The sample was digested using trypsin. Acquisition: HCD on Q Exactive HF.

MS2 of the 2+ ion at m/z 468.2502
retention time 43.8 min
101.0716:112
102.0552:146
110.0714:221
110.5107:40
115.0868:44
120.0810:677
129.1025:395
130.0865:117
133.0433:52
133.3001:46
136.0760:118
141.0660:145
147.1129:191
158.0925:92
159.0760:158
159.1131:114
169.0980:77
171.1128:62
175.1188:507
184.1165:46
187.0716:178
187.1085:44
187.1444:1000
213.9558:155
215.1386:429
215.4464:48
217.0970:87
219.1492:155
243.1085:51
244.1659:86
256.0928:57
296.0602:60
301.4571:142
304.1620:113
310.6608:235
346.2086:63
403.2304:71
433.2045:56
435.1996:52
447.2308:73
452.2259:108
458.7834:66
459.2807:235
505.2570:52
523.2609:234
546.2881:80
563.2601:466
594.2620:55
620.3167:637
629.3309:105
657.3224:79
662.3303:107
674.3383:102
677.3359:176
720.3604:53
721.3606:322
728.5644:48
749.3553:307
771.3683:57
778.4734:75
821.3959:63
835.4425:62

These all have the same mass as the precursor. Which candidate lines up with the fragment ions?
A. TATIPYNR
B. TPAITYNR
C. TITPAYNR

Answer: C
Ion types: b and y; matched: 2 for A, 2 for B and 7 for C.

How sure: very strong
Interpreted peaks: a2 (187.1444), y5 (620.3167), y1 (175.1188), b2 (215.1386), y6 (721.3606), y5++ (310.6608), y4 (523.2609), Imm-Y (136.0760), y3 (452.2259), b6-H2O (629.3309), y1-NH3 (158.0925), TPAY internal (433.2045), y3-NH3 (435.1996)